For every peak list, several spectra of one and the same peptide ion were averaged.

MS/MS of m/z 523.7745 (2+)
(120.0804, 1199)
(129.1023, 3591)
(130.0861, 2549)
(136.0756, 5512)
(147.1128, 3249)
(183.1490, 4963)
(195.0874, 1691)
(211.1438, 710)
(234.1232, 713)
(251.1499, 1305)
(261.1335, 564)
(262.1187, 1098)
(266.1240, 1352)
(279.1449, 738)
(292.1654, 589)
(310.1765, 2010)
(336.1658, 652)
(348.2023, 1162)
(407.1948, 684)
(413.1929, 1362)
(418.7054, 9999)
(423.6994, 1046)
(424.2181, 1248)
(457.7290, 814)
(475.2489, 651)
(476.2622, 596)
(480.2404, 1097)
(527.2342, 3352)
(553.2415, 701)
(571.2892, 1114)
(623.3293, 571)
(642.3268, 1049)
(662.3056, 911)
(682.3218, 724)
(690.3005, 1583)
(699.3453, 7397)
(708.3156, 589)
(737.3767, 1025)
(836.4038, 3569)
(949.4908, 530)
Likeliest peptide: PLHGAFNYK
How sure: almost certain, 99%
Not ruled out: -
Modified residues: none | Formula: C50H71N13O12 | Monoisotopic mass: 1045.5345 Da
Peaks accounted for:
418.7054 → y7++
699.3453 → y6+
136.0756 → Imm-Y
183.1490 → a2+
129.1023 → y1-H2O+
836.4038 → y7+
147.1128 → y1+
130.0861 → y1-NH3+
310.1765 → y2+
195.0874 → int HG
413.1929 → int HGAF
266.1240 → int HGA
251.1499 → int LH
424.2181 → y3+
120.0804 → Imm-F
348.2023 → b3+
571.2892 → y4+
262.1187 → int FN
642.3268 → y5+
737.3767 → b7+
682.3218 → y6-NH3+
234.1232 → int FN-CO
211.1438 → b2+
407.1948 → y3-NH3+
475.2489 → y8++
476.2622 → b5+
292.1654 → y2-H2O+
623.3293 → b6+
949.4908 → y8+

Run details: Material from Homo sapiens was analysed. The fragments were produced by HCD.